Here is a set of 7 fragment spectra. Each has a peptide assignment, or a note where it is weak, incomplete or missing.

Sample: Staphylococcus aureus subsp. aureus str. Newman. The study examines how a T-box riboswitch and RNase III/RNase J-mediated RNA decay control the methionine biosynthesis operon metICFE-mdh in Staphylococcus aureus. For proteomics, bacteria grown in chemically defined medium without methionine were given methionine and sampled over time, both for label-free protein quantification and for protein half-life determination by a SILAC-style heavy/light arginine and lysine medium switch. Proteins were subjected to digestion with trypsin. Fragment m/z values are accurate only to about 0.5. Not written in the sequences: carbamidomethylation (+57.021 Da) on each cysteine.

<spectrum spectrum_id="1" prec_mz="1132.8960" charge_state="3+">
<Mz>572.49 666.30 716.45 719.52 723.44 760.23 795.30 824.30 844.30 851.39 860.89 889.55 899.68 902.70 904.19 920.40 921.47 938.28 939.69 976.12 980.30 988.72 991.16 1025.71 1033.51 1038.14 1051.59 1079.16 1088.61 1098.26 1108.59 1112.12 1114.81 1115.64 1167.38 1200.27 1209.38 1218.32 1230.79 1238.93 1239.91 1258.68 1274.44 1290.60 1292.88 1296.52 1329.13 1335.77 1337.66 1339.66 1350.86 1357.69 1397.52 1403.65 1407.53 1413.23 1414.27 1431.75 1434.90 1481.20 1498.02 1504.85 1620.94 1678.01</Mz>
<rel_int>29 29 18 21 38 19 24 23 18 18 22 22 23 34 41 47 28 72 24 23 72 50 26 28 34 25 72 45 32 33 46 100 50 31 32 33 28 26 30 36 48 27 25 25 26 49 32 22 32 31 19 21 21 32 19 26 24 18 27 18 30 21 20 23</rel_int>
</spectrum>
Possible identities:
1. IAFFSDEAVQNLVEGGLNAALSVINTGTCETR (90%)
Formula: C146H234N40O51S
Cleavages seen: 14 of 31
Peak identities:
- 666.30: y5
- 723.44: y6
- 824.30: y7
- 938.28: y8
- 1051.59: y9
- 1350.86: y12
- 860.89: y16++
- 1209.38: y23++
- 1258.68: y24++
- 1108.59: b10
- 1335.77: b12
- 1434.90: b13
- 1620.94: b15
- 1678.01: b16
- 988.72: b19++
- 1337.66: b26++

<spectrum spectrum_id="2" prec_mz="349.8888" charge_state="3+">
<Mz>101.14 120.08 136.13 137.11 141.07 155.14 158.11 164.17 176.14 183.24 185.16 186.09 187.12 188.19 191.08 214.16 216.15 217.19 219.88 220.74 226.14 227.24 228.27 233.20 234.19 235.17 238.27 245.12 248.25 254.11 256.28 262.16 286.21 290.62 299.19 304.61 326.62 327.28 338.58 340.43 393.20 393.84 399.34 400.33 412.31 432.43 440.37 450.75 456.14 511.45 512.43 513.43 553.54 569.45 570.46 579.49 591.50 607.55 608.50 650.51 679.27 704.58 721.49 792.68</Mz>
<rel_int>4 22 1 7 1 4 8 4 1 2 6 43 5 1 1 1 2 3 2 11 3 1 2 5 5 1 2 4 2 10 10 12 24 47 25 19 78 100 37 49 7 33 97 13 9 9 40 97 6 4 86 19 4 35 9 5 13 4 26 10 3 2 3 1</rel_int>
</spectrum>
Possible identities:
1. FNK[Label:13C(6)15N(2)]PLIATK[Label:13C(6)15N(2)] (99%)
Formula: C37[13C]12H82N8[15N]4O12
Cleavages seen: 8 of 8
Peak identities:
- 155.14: y1
- 256.28: y2
- 327.28: y3
- 164.17: y3++
- 440.37: y4
- 220.74: y4++
- 553.54: y5
- 650.51: y6
- 393.84: y7++
- 450.75: y8++
- 262.16: b2
- 608.50: b5
- 304.61: b5++
- 721.49: b6
- 137.11: y1-H2O
- 238.27: y2-H2O
- 245.12: b2-NH3
- 120.08: immonium F

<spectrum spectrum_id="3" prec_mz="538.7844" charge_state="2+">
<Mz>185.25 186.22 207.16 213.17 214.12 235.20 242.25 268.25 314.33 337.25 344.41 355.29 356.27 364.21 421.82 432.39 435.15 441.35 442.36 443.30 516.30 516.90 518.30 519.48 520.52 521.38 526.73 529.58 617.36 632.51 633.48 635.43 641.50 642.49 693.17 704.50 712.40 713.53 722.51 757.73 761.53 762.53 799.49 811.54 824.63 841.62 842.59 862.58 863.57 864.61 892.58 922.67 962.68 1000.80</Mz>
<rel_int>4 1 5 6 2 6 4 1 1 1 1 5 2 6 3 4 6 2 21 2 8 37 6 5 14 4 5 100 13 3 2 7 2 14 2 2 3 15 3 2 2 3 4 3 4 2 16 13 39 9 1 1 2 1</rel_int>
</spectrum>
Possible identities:
1. AYEATVSIGR[Label:13C(6)15N(4)] (99%)
Formula: C40[13C]6H75N9[15N]4O16
Cleavages seen: 7 of 9
Organism: Staphylococcus aureus
Peak identities:
- 185.25: y1
- 242.25: y2
- 355.29: y3
- 442.36: y4
- 642.49: y6
- 713.53: y7
- 842.59: y8
- 421.82: y8++
- 235.20: b2
- 364.21: b3
- 435.15: b4
- 635.43: b6
- 722.51: b7
- 892.58: b9
- 824.63: y8-H2O
- 518.30: b5-H2O
- 617.36: b6-H2O
- 704.50: b7-H2O
- 207.16: a2
- 529.58: precursor-H2O++
- 443.30: y4 M+1

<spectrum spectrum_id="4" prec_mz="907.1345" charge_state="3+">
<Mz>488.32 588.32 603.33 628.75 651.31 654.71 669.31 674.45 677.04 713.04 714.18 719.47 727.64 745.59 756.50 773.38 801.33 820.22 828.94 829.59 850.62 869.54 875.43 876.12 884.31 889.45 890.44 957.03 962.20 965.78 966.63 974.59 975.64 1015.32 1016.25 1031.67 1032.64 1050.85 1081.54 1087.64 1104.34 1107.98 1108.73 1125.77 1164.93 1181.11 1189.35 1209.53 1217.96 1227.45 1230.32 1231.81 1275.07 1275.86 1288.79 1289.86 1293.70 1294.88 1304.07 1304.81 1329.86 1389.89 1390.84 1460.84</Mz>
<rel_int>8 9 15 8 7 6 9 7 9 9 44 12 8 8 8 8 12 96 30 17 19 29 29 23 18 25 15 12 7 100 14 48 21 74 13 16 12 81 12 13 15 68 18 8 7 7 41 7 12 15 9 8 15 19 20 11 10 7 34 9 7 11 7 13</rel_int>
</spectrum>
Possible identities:
1. LGN[Deamidated]GYNAVYQPDPNKLPNAVFWLK (50%)
2. LGNGYN[Deamidated]AVYQPDPNKLPNAVFWLK (30%)
3. LGNGYNAVYQ[Deamidated]PDPNKLPNAVFWLK (10%)
Organism: Staphylococcus aureus
Peak identities (top candidate):
- 974.59: y8
- 1087.64: y9
- 1329.86: y11
- 714.18: y12++
- 820.22: y14++
- 884.31: y15++
- 965.78: y16++
- 1015.32: y17++
- 1050.85: y18++
- 1107.98: y19++
- 1189.35: y20++
- 1217.96: y21++
- 1275.07: y22++
- 850.62: y22+++
- 1304.07: y23++
- 1081.54: b10
- 1293.70: b12
- 603.33: b6-NH3
- 773.38: b8-NH3
- 975.64: y8 M+1
- 1294.88: b12 M+1

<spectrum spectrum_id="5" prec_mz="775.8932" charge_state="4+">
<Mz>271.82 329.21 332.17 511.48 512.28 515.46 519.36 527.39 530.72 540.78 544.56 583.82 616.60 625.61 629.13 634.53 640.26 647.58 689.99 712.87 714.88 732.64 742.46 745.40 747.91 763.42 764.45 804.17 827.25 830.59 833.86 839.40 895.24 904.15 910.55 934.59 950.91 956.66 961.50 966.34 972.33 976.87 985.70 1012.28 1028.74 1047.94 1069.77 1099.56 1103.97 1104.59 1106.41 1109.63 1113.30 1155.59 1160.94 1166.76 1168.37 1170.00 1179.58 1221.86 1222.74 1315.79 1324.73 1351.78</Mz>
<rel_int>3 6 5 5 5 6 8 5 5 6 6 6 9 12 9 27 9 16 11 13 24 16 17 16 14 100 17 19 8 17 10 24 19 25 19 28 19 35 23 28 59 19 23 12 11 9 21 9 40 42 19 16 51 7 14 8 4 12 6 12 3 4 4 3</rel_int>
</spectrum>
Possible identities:
1. SVLMLEHLGWQEAADKITDSIEDTIASK (99%)
Formula: C135H218N34O47S
Cleavages seen: 16 of 27
Organism: Staphylococcus aureus
Peak identities:
- 519.36: y5
- 634.53: y6
- 763.42: y7
- 1179.58: y11
- 804.17: y15++
- 839.40: y16++
- 904.15: y17++
- 934.59: y25+++
- 972.33: y26+++
- 544.56: b5
- 1166.76: b10
- 583.82: b10++
- 747.91: b13++
- 961.50: b17++
- 1012.28: b18++
- 1069.77: b19++
- 1113.30: b20++
- 1170.00: b21++
- 956.66: b26+++
- 985.70: b27+++
- 745.40: y7-H2O
- 830.59: y16-H2O++
- 1103.97: b20-H2O++
- 764.45: y7 M+1

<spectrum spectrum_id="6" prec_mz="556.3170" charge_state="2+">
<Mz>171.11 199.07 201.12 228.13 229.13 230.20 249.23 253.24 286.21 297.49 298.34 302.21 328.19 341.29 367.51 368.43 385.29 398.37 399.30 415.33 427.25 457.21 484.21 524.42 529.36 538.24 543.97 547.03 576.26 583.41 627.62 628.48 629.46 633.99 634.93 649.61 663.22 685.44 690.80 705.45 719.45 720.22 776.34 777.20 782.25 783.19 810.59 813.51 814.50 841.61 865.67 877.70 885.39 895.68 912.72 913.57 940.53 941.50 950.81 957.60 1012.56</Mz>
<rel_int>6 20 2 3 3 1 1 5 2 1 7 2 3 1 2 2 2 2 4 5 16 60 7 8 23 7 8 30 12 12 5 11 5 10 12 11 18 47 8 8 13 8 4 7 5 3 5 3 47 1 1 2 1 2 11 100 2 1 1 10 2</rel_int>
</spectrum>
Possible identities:
1. VVVEGVNIM[Oxidation]K[Label:13C(6)15N(2)] (99%)
Formula: C42[13C]6H86N10[15N]2O15S
Cleavages seen: 8 of 9
Organism: Staphylococcus aureus
Peak identities:
- 302.21: y2
- 415.33: y3
- 529.36: y4
- 628.48: y5
- 685.44: y6
- 814.50: y7
- 913.57: y8
- 457.21: y8++
- 199.07: b2
- 298.34: b3
- 427.25: b4
- 484.21: b5
- 583.41: b6
- 810.59: b8
- 957.60: b9
- 398.37: y3-NH3
- 171.11: a2
- 399.30: a4
- 629.46: y5 M+1

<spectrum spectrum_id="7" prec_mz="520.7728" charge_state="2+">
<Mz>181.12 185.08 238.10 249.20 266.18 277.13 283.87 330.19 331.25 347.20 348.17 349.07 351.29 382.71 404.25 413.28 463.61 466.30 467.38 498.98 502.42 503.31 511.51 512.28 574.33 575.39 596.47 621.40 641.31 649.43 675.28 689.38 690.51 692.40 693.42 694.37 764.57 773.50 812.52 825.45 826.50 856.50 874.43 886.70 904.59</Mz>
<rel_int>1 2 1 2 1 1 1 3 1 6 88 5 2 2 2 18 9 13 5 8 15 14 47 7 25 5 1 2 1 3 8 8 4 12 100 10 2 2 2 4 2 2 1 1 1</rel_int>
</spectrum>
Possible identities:
1. R[Label:13C(6)15N(4)]TPVNDYR[Label:13C(6)15N(4)] (99%)
Formula: C31[13C]12H69N7[15N]8O14
Cleavages seen: 3 of 7
Peak identities:
- 185.08: y1
- 348.17: y2
- 773.50: y6
- 693.42: b6
- 347.20: b3-H2O
- 675.28: b6-H2O
- 511.51: precursor-H2O++
- 694.37: b6 M+1